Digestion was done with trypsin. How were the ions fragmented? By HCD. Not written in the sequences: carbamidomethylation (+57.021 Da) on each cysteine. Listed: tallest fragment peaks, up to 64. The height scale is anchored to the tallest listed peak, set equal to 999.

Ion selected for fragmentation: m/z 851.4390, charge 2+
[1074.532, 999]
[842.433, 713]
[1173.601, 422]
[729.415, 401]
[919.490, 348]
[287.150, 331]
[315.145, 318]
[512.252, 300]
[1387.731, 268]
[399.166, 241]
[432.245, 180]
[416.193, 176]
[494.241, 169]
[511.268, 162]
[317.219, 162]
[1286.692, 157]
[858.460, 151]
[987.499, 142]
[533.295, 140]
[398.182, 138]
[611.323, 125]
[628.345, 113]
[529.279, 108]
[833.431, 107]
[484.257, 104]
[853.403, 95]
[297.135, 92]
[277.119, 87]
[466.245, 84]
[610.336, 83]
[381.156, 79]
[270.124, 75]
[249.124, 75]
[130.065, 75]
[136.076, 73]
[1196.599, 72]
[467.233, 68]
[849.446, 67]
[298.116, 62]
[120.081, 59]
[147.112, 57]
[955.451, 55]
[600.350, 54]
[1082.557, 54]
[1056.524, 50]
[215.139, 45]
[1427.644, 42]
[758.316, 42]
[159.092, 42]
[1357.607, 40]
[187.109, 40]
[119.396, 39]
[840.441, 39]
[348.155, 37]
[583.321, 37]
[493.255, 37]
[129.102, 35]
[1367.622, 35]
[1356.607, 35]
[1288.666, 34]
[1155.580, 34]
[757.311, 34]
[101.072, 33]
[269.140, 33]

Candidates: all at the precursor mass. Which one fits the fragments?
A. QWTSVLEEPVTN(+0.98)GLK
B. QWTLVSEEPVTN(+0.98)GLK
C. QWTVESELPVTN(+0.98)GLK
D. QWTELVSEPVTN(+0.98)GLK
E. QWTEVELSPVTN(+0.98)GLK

B, sequence QWTLVSEEPVTN(+0.98)GLK. Match counts for b and y ions: 11 for A, 15 for B, 9 for C, 10 for D and 9 for E.

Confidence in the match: 99%
Peak assignments:
101.072,a1
129.102,y1-H2O
147.112,y1
159.092,immonium W
187.109,internal VS
215.139,internal TL
287.150,a2
297.135,b2-H2O
298.116,b2-NH3
315.145,b2
317.219,y3
398.182,b3-H2O
399.166,b3-NH3
416.193,b3
432.245,y4
511.268,b4-H2O
512.252,b4-NH3
529.279,b4
533.295,y5
600.350,a5
610.336,b5-H2O
611.323,b5-NH3
628.345,b5
729.415,y7
840.441,y8-H2O
842.433,prec-H2O^2
858.460,y8
955.451,b8-H2O
987.499,y9
1056.524,y10-H2O
1074.532,y10
1155.580,y11-H2O
1173.601,y11
1286.692,y12
1387.731,y13